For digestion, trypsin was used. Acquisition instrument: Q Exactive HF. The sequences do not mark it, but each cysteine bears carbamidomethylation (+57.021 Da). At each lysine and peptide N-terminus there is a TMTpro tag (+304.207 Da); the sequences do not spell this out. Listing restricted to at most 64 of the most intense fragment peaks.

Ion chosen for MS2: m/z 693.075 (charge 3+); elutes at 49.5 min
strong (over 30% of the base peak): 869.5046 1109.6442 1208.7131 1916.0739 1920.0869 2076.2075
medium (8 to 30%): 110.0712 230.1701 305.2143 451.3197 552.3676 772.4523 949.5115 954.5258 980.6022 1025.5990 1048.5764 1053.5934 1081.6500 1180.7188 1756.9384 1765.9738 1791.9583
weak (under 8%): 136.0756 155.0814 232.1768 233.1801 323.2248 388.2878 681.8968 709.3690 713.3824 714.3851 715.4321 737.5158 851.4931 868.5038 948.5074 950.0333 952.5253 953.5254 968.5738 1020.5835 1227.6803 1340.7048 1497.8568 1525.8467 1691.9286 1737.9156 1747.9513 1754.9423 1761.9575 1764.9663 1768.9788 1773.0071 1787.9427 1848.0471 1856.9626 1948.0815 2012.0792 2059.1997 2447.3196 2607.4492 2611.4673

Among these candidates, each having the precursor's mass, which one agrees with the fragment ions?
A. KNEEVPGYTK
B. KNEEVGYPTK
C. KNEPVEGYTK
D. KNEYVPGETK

KNEEVPGYTK, choice A.

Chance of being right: 0.99
Peak annotations: 136.0756 = imm. Y; 155.0814 = int(PG); 305.2143 = whole tag; 451.3197 = y1; 552.3676 = y2; 681.8968 = b7^2; 715.4321 = y3; 737.5158 = b1; 772.4523 = y4; 851.4931 = y5-H2O; 869.5046 = y5; 968.5738 = y6; 980.6022 = b3; 1081.6500 = a4; 1109.6442 = b4; 1180.7188 = a5; 1208.7131 = b5; 1340.7048 = y9; 1497.8568 = a8; 1525.8467 = b8